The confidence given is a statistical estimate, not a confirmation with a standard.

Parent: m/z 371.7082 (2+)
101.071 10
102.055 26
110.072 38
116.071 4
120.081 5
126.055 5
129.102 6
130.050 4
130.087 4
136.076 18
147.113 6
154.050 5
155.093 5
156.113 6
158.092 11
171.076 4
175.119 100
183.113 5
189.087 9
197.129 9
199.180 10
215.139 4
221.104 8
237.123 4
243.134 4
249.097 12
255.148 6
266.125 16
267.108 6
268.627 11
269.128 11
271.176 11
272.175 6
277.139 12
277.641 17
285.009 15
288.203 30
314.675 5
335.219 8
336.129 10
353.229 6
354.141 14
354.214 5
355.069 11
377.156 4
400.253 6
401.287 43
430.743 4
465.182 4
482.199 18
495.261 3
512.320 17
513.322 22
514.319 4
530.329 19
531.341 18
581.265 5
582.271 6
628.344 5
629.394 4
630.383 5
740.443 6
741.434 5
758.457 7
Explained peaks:
129.10 y1-H2O
130.09 y1-NH3
147.11 y1
400.25 y4
Peptide candidates:
1. DGGLGPVK - 90%
Formula: C32H55N9O11; Calculated monoisotopic mass: 741.4021 Da; Precursor error: -0.3 ppm; Bonds covered: 2 of 7; Observed mass: 741.402 Da; Order taken from the database: D1-L4, G5-V7
Another precursor seems to contribute: SEHQVELIR (3+, m/z 370.87): y1 175.12, y2 288.20, b3 354.14, y3 401.29, b4 482.20, y4 530.33, b5 581.27, y5 629.39

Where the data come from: Digestion protease: trypsin. Ions fragmented via HCD.